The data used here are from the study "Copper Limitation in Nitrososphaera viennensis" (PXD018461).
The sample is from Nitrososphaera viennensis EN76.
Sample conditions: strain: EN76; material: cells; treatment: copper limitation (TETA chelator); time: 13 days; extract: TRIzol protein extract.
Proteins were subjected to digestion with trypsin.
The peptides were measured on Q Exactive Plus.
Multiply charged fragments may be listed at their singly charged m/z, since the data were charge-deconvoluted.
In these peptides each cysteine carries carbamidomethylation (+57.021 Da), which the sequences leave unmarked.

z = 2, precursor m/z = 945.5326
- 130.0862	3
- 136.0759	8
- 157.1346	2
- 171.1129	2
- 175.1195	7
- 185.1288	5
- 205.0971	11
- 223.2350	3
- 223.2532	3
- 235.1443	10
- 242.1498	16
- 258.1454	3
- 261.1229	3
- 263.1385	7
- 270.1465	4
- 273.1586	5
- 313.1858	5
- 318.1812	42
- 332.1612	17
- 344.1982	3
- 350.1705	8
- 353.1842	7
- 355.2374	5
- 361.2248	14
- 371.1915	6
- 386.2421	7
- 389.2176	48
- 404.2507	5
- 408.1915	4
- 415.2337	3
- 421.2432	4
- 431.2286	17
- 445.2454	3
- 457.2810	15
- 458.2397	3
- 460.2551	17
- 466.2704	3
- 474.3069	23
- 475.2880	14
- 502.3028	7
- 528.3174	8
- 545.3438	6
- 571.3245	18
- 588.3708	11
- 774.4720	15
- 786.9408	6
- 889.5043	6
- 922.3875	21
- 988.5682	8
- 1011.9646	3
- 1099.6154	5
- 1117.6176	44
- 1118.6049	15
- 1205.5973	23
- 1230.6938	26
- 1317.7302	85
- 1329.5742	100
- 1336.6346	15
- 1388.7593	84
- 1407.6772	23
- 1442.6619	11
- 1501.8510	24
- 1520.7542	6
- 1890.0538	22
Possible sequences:
1. FGLALASIEVDSVLAKEK: 99%
Elemental formula: C86H144N20O27
Monoisotopic mass: 1889.0510 Da
Precursor mass error: -0.2 ppm
Share of listed intensity explained: 57%
Bond coverage: 13 of 17
Protein match: ArsR family transcriptional regulator (NVIE_003080, A0A060HMS8)
Location: 96-113
Neutral mass: 1889.051 Da
Residues the ladder does not order: F1-G2, S12-V13, K16-K18
Fragment matches: 130.0862 is y1-NH3+; 157.1346 is int(LA-CO); 171.1129 is int(GL); 185.1288 is int(LA); 205.0971 is b2+; 242.1498 is int(GLA); 258.1454 is y2-H2O+; 318.1812 is b3+; 361.2248 is a4+; 386.2421 is y3-H2O+; 389.2176 is b4+; 404.2507 is y3+; 457.2810 is y4-H2O+; 474.3069 is a5+; 475.2880 is y4+; 502.3028 is b5+; 588.3708 is y5+; 774.4720 is y7+; 786.9408 is y15++; 889.5043 is y8+; 988.5682 is y9+; 1117.6176 is y10+; 1230.6938 is y11+; 1317.7302 is y12+; 1388.7593 is y13+; 1501.8510 is y14+; 1890.0538 is precursor+